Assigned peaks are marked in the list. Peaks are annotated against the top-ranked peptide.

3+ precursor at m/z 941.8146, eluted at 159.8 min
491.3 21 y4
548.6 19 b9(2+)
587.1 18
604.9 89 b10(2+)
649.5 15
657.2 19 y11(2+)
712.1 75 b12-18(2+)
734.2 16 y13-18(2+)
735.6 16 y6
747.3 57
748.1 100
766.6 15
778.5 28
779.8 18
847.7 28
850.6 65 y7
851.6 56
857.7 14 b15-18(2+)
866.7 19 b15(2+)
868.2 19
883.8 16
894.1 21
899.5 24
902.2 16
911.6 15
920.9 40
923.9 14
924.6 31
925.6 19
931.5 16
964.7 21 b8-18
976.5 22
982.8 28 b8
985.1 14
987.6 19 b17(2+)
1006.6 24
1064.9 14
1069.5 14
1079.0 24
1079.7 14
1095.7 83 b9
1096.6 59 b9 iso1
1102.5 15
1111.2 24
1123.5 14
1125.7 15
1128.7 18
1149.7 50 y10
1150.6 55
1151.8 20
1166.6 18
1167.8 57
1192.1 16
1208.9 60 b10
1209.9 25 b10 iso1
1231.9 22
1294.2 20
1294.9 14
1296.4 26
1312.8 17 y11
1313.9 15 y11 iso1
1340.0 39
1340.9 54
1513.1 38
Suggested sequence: (+43.01)-VIDENIRVIIMTAYGELDMIQESK - 0.75

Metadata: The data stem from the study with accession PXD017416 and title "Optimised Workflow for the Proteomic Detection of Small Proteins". Origin (species): Bacillus subtilis subsp. subtilis str. 168. Sample conditions: strain: 168 trp+; material: cells; extract: Lys-C digest; method: LTQ Orbitrap Elite, CID. The fragmentation method was CID. Expect fragment mass errors of up to 0.5 m/z.